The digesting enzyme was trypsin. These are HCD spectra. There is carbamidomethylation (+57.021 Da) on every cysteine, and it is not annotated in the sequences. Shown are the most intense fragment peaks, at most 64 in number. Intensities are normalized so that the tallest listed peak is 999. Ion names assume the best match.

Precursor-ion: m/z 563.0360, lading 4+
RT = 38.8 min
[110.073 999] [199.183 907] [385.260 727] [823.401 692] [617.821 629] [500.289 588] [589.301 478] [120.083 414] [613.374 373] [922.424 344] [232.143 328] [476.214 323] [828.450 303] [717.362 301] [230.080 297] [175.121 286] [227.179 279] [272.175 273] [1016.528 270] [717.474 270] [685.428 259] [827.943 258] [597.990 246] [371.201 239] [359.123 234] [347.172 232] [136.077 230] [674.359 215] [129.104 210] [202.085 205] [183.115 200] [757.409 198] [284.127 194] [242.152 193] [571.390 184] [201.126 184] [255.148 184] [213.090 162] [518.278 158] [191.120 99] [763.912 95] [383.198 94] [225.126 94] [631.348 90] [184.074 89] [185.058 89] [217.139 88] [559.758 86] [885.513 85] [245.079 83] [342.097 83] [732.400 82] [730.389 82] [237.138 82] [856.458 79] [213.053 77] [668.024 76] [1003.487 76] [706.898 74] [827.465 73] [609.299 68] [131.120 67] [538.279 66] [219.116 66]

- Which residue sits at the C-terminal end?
  Arginine, written R.

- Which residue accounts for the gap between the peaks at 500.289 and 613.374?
  Between the peaks lies a gap of 113.085, matching leucine or isoleucine (L/I), for which the residue mass is 113.084.

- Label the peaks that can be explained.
  m/z 175.121: y(1) +R
m/z 272.175: y(2) +P
m/z 385.260: y(3) +I
m/z 500.289: y(4) +D
m/z 613.374: y(5) +I
m/z 763.912: y(12)^2+
m/z 827.943: y(13)^2+ +Q
m/z 597.990: y(14)^3+ +H
m/z 230.080: b(2) +ND
m/z 359.123: b(3) +E
m/z 255.148: y(2)-17
m/z 213.053: b(2)-17
m/z 342.097: b(3)-17
m/z 202.085: a(2)
m/z 110.073: imm(H)
m/z 136.077: imm(Y)
m/z 828.450: y(13)^2+ iso1

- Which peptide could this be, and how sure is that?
  NDEVHQDTYRQIHIDIPR - firm, 99%

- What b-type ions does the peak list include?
  b2 and b3.